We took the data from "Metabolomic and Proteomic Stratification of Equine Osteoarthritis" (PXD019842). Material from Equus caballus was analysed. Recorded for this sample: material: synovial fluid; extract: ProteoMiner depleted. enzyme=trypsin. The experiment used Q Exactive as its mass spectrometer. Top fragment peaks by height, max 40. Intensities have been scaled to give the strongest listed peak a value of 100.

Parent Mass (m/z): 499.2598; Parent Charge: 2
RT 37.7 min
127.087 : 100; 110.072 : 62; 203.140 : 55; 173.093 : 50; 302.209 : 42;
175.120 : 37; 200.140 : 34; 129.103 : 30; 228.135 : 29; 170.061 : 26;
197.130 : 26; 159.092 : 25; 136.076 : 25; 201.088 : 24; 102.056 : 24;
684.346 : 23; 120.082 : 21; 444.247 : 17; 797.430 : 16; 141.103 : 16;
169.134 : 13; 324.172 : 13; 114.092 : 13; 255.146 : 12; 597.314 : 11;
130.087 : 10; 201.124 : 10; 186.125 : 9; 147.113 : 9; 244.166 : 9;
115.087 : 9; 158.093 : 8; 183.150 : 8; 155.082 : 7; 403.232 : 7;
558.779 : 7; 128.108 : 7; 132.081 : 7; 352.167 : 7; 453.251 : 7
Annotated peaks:
175.120 → y1+ +R
403.232 → y3+ +LD
597.314 → y5+ +GH
684.346 → y6+ +S
797.430 → y7+ +L
201.088 → b2+ +AE
158.093 → y1-NH3+
173.093 → a2+
102.056 → immonium E
110.072 → immonium H
Top hit: AELSGHLDR
Probability: 0.99
Chemical formula: C41H68N14O15
Calculated mass: 996.4989 Da
Precursor error: +6.2 ppm
Share of listed intensity explained: 30%
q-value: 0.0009
Protein match: Apolipoprotein A-IV (APOA4, F6RZ27)
Position in protein: 293-301
Protein's organism: Equus caballus
Neutral mass: 996.505 Da